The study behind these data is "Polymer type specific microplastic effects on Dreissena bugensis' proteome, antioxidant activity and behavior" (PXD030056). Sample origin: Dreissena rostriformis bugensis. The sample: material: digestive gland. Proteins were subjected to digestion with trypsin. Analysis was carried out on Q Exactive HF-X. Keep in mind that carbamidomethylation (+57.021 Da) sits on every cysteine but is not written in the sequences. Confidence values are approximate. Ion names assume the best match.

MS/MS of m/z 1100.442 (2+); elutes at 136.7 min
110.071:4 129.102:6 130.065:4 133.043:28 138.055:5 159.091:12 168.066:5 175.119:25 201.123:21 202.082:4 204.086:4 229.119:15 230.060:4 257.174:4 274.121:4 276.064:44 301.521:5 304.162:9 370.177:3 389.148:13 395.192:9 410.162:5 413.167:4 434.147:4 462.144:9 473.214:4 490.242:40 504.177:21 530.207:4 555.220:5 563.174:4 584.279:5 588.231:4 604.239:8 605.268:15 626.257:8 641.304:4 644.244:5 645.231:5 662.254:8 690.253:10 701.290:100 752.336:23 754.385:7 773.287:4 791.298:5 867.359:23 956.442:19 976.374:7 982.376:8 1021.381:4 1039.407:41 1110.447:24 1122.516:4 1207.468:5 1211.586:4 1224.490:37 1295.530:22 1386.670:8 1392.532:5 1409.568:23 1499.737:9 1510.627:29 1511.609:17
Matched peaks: 175.119 [y1], 304.162 [y2], 490.242 [y3], 605.268 [y4], 752.336 [y5], 867.359 [y6], 982.376 [y7], 1039.407 [y8], 1110.447 [y9], 1224.490 [y10], 1295.530 [y11], 1409.568 [y12], 1510.627 [y13], 229.119 [b2], 389.148 [b3], 504.177 [b4], 690.253 [b5], 791.298 [b6], 976.374 [b8], 473.214 [y3-NH3], 1207.468 [y10-NH3], 604.239 [y10-NH3++], 1392.532 [y12-NH3], 773.287 [b6-H2O], 201.123 [a2], 274.121 [int LC], 276.064 [int CD], 462.144 [int CDW], 133.043 [imm(C(cam))], 159.091 [imm(W)]
Candidate sequences:
1. DLCDWTNANAGDDFDWER - 99%
Calculated mass: 2198.8600 Da | Backbone bonds with an ion: 16 of 17 | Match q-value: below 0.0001 | Source protein: MAM domain-containing protein (DPMN_011739, A0A9D4N275) | Residues: 86-103 | Measured neutral mass: 2198.869 Da | Order not shown by the fragments: D1-L2